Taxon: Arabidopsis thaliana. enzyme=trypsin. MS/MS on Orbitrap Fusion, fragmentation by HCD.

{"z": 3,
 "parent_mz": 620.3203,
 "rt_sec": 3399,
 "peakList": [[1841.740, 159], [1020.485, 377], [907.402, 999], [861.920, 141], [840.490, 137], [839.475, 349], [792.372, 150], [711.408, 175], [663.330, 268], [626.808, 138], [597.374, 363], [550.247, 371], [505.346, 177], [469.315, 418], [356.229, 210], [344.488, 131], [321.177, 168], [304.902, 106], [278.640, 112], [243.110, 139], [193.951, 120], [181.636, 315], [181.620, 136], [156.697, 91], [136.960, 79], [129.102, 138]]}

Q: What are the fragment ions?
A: 321.177 y3 +SSK, 550.247 y5 +DN, 663.330 y6 +L, 792.372 y7 +E, 907.402 y8 +D, 1020.485 y9 +L, 356.229 b4, 469.315 b5 +L, 597.374 b6 +Q, 711.408 b7 +N, 839.475 b8 +Q, 129.102 y1-H2O, 243.110 int QN

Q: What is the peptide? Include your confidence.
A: KGAVLQNQLDELDNSSK (confidence 0.99)

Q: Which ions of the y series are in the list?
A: y3, y5, y6, y7, y8 and y9.

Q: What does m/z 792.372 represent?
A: m/z 792.372 is assigned as y7, that is, the last 7 residues (ELDNSSK), charge 1+.

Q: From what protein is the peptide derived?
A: Uncharacterized protein T13M11.5 (T13M11.5, Q9SYA5), residues 540 to 556; number of other genes with the same peptide: 5.